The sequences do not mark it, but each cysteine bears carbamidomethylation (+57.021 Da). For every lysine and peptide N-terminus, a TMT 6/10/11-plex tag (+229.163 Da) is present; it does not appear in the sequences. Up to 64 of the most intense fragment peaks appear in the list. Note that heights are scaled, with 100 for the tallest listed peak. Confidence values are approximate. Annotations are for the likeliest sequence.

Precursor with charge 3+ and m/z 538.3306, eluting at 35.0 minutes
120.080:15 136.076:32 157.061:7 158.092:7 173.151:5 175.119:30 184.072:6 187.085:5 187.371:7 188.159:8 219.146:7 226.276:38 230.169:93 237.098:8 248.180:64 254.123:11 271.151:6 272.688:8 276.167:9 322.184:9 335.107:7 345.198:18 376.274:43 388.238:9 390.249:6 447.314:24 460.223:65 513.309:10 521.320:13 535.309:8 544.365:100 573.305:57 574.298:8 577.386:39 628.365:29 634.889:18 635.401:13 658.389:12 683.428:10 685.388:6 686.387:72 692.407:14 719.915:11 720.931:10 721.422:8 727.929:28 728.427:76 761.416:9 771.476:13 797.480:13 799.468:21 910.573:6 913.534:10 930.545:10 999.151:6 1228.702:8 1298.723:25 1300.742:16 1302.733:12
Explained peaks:
y1 +K	376.274
y2 +A	447.314
y3 +P	544.365
y3++	272.688
y8++	577.386
y9++ +D	634.889
b1 +D	345.198
b2 +D	460.223
b3 +I	573.305
b4 +L	686.387
b5 +I	799.468
b6 +N	913.534
b7++ +R	535.309
y4-NH3	683.428
y5-NH3	797.480
y6-NH3	910.573
a5	771.476
int NR	271.151
whole tag	230.169
Proposed sequence: DDILINRPAK, 0.99
Modified residues: only the fixed ones; Chemical formula: C66[13C]8H127N17[15N]2O20; Theoretical neutral mass: 1611.9714 Da; Mass error: -0.9 ppm; Share of listed intensity explained: 50%; Bonds covered: 9 of 9; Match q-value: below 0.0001; From protein: U3 small nucleolar RNA-associated protein 15 homolog (UTP15, Q8TED0); Residues: 349-358; Observed mass: 1611.970 Da; Order taken from the database: none

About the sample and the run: Organism of origin: Homo sapiens. Sample details: strain: SaOS-2; material: osteosarcoma cells; tmt mix: MST4 overexpression and empty vector control, three replicates each. The enzyme used for digestion was trypsin. How were the spectra acquired? On Orbitrap Fusion, using HCD.